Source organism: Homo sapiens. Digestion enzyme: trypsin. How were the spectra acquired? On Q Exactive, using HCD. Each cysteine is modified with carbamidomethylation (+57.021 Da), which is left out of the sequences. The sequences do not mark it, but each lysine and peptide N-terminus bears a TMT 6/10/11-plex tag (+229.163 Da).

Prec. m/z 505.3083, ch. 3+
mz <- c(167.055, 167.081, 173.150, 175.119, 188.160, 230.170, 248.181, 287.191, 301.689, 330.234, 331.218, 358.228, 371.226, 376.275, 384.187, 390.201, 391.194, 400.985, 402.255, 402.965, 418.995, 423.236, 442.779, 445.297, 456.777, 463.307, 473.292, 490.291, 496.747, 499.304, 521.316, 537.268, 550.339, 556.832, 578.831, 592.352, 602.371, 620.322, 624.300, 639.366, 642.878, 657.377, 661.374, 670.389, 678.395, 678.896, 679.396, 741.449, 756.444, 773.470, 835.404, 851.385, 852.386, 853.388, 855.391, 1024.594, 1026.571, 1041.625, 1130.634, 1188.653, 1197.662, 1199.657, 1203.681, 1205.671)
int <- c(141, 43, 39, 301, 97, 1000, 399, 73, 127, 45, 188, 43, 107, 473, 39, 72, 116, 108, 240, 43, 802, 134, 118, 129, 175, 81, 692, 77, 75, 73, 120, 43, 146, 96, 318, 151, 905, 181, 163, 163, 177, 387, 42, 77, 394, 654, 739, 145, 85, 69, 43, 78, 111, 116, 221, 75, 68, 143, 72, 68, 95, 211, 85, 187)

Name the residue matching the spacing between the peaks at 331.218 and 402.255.
gap=71.037; residue=alanine (A); residue mass=71.037

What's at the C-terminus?
Residue: lysine (K).

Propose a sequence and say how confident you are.
TAAPSVRPEK (99%)

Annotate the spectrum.
230.170 cleaved tag, 602.371 y(3), 473.292 b(3), 376.275 y(1), 657.377 b(5), 402.255 b(2), 331.218 b(1), 456.777 b(7)++, 639.366 b(5)-H2O, 592.352 y(9)++, 741.449 y(4)-NH3, 1041.625 y(7), 445.297 a(3), 301.689 y(3)++, 521.316 y(7)++, 371.226 y(4)-NH3++, 556.832 y(8)++, 756.444 b(6), 1024.594 y(7)-NH3, 499.304 prec-H2O+++

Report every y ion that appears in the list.
y1, y3, y7, y8 and y9.

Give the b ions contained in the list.
b1, b2, b3, b5, b6 and b7.

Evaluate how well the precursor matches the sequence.
The error is +0.1 ppm, given a calculated m/z of 505.3083.

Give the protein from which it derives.
Ribosome biogenesis protein BOP1 (BOP1, Q14137), residues 10 to 19.